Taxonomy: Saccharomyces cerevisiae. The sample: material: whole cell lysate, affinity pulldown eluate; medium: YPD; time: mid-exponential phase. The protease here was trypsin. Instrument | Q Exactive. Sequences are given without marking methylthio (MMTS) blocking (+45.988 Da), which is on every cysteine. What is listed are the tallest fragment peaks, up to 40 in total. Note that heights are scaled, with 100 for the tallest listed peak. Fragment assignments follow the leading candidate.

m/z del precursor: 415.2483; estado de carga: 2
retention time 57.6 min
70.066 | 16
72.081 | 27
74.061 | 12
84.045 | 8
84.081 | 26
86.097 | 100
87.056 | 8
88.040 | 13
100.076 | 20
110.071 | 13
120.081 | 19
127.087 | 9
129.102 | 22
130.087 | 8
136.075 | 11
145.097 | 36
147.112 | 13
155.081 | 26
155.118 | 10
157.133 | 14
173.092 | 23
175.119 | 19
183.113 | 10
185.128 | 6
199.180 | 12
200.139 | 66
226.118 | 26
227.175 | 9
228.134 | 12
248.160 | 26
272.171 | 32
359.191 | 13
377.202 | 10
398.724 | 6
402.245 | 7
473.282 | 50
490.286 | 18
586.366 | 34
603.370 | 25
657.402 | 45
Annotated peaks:
  175.119 y1
  402.245 y3
  473.282 y4
  586.366 y5
  657.402 y6
  173.092 b2
  155.081 b2-H2O
  226.118 b3-H2O
  145.097 a2
  157.133 internal-AL-CO
  185.128 internal-AL
  200.139 internal-NL-CO
  228.134 internal-NL
  74.061 immonium T
  86.097 immonium L/I
  87.056 immonium N
Interpretation: ATALANLR (confidence 99%)
PTMs: none | Chemical formula: C35H64N12O11 | Monoisotopic mass: 828.4818 Da | Mass error: +0.4 ppm | Bond coverage: 5 of 7 | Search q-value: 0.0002 | Source protein: DNA-directed RNA polymerase III subunit RPC1 (RPO31, P04051) | Residues: 1016-1023 | Protein's organism: Saccharomyces cerevisiae | Neutral mass: 828.482 Da | Order not fixed by the main ion series: A1-T2, N6-L7